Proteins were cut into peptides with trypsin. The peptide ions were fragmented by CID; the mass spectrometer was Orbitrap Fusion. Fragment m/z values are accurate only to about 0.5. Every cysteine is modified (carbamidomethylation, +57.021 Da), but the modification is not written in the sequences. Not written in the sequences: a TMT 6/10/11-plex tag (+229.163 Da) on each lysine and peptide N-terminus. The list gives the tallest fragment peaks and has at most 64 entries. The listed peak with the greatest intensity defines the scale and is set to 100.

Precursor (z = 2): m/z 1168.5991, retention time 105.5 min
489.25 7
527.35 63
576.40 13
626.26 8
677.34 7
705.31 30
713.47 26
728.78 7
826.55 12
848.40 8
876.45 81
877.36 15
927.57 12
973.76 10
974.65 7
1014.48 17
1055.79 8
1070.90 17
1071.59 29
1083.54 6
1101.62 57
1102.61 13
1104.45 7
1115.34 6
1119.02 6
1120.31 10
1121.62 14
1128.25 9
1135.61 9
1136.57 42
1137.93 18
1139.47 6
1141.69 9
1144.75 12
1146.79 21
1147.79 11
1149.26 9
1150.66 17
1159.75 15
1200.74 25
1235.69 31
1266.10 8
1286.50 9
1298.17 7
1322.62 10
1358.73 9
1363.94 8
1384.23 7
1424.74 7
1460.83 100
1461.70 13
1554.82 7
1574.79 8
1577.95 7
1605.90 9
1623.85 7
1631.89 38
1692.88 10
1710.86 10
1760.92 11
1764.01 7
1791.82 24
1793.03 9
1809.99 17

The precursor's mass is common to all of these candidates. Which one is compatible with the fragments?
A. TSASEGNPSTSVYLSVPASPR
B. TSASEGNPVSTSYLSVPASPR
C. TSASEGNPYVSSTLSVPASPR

C, that is, TSASEGNPYVSSTLSVPASPR.

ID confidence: 0.99
Fragment assignments:
b3 489.25
y5 527.35
b4 576.40
a5 677.34
b5 705.31
y7 713.47
y8 826.55
a7 848.40
b7 876.45
b7+i 877.36
y9 927.57
y10 1014.48
y11-H2O 1083.54
y11 1101.62
y11+i 1102.61
b9 1136.57
precursor-H2O²⁺ 1159.75
y12 1200.74
b10 1235.69
b11 1322.62
y13 1363.94
y14 1460.83
y14+i 1461.70
y15 1574.79
b14-H2O 1605.90
b14 1623.85
y16 1631.89
b15-H2O 1692.88
b15 1710.86
y17 1760.92
b16 1809.99